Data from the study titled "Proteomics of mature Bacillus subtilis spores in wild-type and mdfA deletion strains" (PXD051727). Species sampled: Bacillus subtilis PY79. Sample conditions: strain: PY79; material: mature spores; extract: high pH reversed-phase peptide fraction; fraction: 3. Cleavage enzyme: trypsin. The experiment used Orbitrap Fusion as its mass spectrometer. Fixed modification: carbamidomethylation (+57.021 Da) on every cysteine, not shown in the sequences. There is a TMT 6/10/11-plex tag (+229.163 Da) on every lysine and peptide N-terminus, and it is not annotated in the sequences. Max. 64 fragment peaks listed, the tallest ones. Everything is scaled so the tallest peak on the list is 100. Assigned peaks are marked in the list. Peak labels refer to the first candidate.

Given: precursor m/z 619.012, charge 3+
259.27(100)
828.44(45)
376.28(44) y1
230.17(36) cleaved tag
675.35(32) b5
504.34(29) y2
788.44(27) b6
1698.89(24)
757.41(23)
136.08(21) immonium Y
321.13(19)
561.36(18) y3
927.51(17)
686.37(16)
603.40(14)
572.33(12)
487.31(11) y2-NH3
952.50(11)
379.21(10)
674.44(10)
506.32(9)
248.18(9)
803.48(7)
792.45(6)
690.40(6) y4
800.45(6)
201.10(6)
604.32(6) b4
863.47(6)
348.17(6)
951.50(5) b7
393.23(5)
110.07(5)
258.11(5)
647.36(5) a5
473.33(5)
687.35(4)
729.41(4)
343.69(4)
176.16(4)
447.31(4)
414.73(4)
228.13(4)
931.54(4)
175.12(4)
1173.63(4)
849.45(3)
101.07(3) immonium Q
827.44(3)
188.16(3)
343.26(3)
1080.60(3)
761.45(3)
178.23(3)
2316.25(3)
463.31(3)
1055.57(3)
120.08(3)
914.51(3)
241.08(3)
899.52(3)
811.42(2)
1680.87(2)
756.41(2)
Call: TEGSAIYLTEGQK (almost certain)
Mods: only the fixed ones
Formula: C76[13C]8H137N17[15N]2O27
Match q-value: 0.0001
Protein match: D-alanyl-D-alanine carboxypeptidase DacB (dacB, P35150)
Order not shown by the fragments: T1-S4, L8-T9